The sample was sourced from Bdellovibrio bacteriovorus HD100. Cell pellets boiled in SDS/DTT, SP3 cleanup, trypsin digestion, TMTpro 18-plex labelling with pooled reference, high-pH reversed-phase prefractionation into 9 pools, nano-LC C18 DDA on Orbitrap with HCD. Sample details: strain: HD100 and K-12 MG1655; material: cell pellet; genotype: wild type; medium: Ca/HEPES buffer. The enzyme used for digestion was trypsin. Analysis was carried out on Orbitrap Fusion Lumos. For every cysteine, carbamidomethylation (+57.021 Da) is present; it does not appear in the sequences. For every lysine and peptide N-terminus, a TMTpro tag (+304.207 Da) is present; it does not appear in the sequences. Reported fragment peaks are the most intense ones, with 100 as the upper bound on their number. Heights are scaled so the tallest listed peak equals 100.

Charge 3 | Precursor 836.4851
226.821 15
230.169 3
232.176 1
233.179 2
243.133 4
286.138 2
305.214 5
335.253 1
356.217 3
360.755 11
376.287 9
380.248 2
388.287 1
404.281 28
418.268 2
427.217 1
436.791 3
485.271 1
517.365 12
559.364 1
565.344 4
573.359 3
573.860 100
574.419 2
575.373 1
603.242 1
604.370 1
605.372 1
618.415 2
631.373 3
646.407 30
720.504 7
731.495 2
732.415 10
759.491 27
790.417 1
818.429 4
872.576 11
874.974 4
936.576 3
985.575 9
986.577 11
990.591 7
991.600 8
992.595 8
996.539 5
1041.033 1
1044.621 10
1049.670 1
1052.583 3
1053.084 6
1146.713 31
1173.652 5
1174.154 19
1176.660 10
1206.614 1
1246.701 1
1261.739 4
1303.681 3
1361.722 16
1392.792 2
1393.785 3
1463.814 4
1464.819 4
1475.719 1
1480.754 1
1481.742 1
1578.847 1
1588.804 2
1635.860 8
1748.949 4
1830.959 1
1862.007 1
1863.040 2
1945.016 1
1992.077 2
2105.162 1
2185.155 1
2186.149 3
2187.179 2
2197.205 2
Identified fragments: 720.504: y3, 360.755: y3 2+, 418.268: y4 2+, 936.576: y5, 1049.670: y6, 1146.713: y7, 573.860: y7 2+, 1261.739: y8, 631.373: y8 2+, 1392.792: y9, 1463.814: y10, 732.415: y10 2+, 1578.847: y11, 1635.860: y12, 818.429: y12 2+, 1748.949: y13, 874.974: y13 2+, 1052.583: y16 2+, 404.281: b1, 517.365: b2, 646.407: b3, 759.491: b4, 872.576: b5, 1044.621: b7, 1246.701: b9, 1361.722: b10, 565.344: y7-NH3 2+, 376.287: a1, 618.415: a3, 731.495: a4, 243.133: int IE, 286.138: int IGD, 356.217: int IEI, 427.217: int DPLT, 305.214: cleaved tag, 1053.084: y16 2+ isotope, 1393.785: y9 isotope, 1464.819: y10 isotope
Leading candidate: VIEIIGDAMDPLTDLKR
Match probability: 99%
Mods: only the fixed ones
Elemental formula: C99[13C]14H193N23[15N]4O33S
Monoisotopic mass: 2506.4326 Da
Precursor mass error: +0.4 ppm
Intensity explained: 72%
Cleavages seen: 14 of 16
Organism: Bdellovibrio bacteriovorus
Neutral mass: 2506.433 Da
Order not shown by the fragments: L15-R17